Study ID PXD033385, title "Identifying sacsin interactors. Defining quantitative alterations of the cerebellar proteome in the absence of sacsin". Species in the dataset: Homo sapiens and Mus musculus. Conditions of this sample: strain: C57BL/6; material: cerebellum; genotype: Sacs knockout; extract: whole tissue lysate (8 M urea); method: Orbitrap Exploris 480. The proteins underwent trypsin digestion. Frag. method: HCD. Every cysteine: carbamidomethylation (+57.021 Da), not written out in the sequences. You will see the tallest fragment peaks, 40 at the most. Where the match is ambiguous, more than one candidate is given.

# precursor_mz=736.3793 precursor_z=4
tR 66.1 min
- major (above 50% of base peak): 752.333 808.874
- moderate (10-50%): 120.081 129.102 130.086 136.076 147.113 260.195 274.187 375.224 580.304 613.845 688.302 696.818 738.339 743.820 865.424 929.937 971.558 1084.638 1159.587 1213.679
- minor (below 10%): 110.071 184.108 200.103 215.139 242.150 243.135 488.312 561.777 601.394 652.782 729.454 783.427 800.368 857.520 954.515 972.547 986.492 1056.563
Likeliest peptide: NPPSARN(deam)GGHEADAQILELNQQLLDLK
Probability: 0.70
Competing matches: N(deam)PPSARNGGHEADAQILELNQQLLDLK (prob. 0.10)
The site of the modification is ambiguous.
Protein match: Microtubule-associated protein RP/EB family member 3 (Mapre3, Q6PER3); Position in protein: 187-213
Assignments, assuming the first: 110.071 -> Imm-H, 129.102 -> y1-18, 130.086 -> y1-17, 147.113 -> y1, 184.108 -> a2, 200.103 -> int AQ, 215.139 -> int LE-28, 242.150 -> int QI, 243.135 -> int LE, 260.195 -> y2, 375.224 -> y3, 488.312 -> y4, 601.394 -> y5, 652.782 -> b13^2+, 688.302 -> b14^2+, 729.454 -> y6, 738.339 -> b7, 743.820 -> b15-17^2+, 752.333 -> b15^2+, 800.368 -> b16-17^2+, 808.874 -> b16^2+, 857.520 -> y7, 865.424 -> b17^2+, 929.937 -> b18^2+, 954.515 -> y8-17, 971.558 -> y8, 986.492 -> b19^2+, 1084.638 -> y9, 1213.679 -> y10